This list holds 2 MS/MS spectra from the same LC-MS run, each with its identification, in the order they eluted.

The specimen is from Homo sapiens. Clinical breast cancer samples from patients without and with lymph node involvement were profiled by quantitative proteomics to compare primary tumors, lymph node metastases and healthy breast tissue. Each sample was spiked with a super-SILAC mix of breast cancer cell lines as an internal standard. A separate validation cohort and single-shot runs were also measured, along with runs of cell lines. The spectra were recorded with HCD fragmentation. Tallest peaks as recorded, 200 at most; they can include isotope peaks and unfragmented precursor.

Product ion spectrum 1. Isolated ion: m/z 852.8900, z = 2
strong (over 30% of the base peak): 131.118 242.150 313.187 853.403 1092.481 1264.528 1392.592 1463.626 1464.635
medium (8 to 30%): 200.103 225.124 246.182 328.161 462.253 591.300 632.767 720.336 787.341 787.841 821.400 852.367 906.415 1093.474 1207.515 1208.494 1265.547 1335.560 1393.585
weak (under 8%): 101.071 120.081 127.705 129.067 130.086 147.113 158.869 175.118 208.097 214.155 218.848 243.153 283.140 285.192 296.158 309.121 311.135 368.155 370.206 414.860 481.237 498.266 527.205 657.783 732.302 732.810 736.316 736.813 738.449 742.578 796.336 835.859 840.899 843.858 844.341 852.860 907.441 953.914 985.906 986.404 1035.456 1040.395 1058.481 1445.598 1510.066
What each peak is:
147.113,y1 +K
246.182,y2 +V
462.253,y4 +SE
591.300,y5 +E
720.336,y6 +E
906.415,y7 +W
1035.456,y8 +E
1092.481,y9 +G
1207.515,y10 +D
1264.528,y11 +G
632.767,y11^2
1335.560,y12 +A
1392.592,y13 +G
1463.626,y14 +A
732.302,y14^2
796.336,y15^2 +Q
242.150,b2 +IQ
313.187,b3 +A
370.206,b4 +G
498.266,b6 +AG
130.086,y1-NH3
1445.598,y14-H2O
787.341,y15-H2O^2
225.124,b2-NH3
296.158,b3-NH3
481.237,b6-NH3
214.155,a2
285.192,a3
129.067,int. AG
200.103,int. QA
328.161,int. QAGA
101.071,imm Q
243.153,b2 M+1
732.810,y14^2 M+1
787.841,y15-H2O^2 M+1
1393.585,y13 M+1
1464.635,y14 M+1
Match: IQAGAGDGEWEESEVK
Est. probability: 99%
Modifications: none | Theoretical neutral mass: 1703.7639 Da | Explained intensity: 73% | Protein match: Neuroblast differentiation-associated protein AHNAK (AHNAK, Q09666) | Organism: Homo sapiens | Stretches of unproven order: S13-E14

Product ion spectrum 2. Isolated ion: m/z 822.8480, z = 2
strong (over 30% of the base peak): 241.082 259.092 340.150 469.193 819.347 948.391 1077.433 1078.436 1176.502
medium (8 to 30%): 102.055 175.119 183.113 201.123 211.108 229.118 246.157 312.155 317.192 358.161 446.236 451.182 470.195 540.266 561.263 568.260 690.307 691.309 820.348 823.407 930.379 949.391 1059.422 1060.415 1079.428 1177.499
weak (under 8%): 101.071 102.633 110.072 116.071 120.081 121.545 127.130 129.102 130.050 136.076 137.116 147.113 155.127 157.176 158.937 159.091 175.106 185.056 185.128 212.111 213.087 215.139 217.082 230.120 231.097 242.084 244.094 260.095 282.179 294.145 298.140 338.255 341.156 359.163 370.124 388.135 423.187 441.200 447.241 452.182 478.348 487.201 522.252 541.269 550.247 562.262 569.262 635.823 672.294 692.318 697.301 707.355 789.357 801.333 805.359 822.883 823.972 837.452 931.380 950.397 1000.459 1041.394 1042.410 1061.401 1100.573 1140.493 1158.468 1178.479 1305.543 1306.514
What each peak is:
175.119,y1 +R
246.157,y2 +A
317.192,y3 +A
446.236,y4 +E
561.263,y5 +D
690.307,y6 +E
819.347,y7 +E
948.391,y8 +E
1077.433,y9 +E
1176.502,y10 +V
1305.543,y11 +E
211.108,b2 +[-17.0265]-QV
340.150,b3 +E
469.193,b4 +E
568.260,b5 +V
697.301,b6 +E
672.294,y6-H2O
801.333,y7-H2O
930.379,y8-H2O
1059.422,y9-H2O
451.182,b4-H2O
550.247,b5-H2O
183.113,a2
312.155,a3
441.200,a4
540.266,a5
201.123,int. VE-CO
229.118,int. VE
231.097,int. EE-CO
241.082,int. EE-H2O
259.092,int. EE
358.161,int. VEE
370.124,int. EEE-H2O
388.135,int. EEE
487.201,int. EEVE
101.071,imm Q
102.055,imm E
212.111,b2 M+1
230.120,int. VE M+1
242.084,int. EE-H2O M+1
260.095,int. EE M+1
341.156,b3 M+1
359.163,int. VEE M+1
447.241,y4 M+1
452.182,b4-H2O M+1
470.195,b4 M+1
541.269,a5 M+1
562.262,y5 M+1
569.262,b5 M+1
691.309,y6 M+1
692.318,y6 M+2
820.348,y7 M+1
931.380,y8-H2O M+1
949.391,y8 M+1
950.397,y8 M+2
1078.436,y9 M+1
1177.499,y10 M+1
Match: [-17.0265]-QVEEVEEEEDEAAR
Est. probability: 99%
Modifications: cyclisation to pyroglutamate on the N-terminus | Theoretical neutral mass: 1643.6799 Da | Explained intensity: 89% | Protein match: Tubulin--tyrosine ligase-like protein 12 (TTLL12, Q14166) | Organism: Homo sapiens | Stretches of unproven order: Q1-V2